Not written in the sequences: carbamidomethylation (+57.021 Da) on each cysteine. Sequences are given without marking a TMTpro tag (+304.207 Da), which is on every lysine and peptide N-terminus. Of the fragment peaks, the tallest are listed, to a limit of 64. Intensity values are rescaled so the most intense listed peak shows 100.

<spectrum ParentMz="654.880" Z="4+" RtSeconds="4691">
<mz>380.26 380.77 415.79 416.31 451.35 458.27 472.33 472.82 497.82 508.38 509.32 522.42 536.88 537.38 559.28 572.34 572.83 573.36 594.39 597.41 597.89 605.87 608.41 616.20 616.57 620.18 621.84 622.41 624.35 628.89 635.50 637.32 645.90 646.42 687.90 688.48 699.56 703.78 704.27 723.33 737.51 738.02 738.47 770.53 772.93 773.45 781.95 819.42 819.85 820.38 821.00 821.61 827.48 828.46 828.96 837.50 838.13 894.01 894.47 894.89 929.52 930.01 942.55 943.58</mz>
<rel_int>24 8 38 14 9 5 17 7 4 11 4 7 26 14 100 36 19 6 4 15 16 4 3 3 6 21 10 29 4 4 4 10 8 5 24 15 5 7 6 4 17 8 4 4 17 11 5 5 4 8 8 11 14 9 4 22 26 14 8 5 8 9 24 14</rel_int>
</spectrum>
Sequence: FGLHAIEAVKDGDFGK
Posterior probability: 99%
Other contenders: none found
PTMs: only the fixed ones
Chemical formula: C102[13C]21H193N23[15N]6O32
Monoisotopic mass: 2615.4893 Da
Matched intensity: 42%
Protein: Pyrophosphate--fructose 6-phosphate 1-phosphotransferase (pfp, A0A291Q5P3)
Stretches of unproven order: F1-L3, D13-F14
What each peak is: 380.26 (b4^2+), 415.79 (b5^2+), 451.35 (y1), 508.38 (y2), 536.88 (b7^2+), 572.34 (b8^2+), 594.39 (a3), 621.84 (b9^2+), 622.41 (b3), 687.90 (y7^2+), 737.51 (y8^2+), 770.53 (y4), 772.93 (y9^2+), 827.48 (y5), 828.46 (y5 M+1), 837.50 (y10^2+), 894.01 (y11^2+), 930.01 (y12^2+), 942.55 (y6)

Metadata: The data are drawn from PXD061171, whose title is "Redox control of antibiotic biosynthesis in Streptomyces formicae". The sample derives from Streptomyces formicae. Sample details: material: whole-cell biomass; medium: SFM agar; time: 5 days growth. The enzyme used for digestion was trypsin. Mass spectrometer: Orbitrap Eclipse. Fragmentation method: CID. MS2 resolution: low (0.5 m/z tolerance).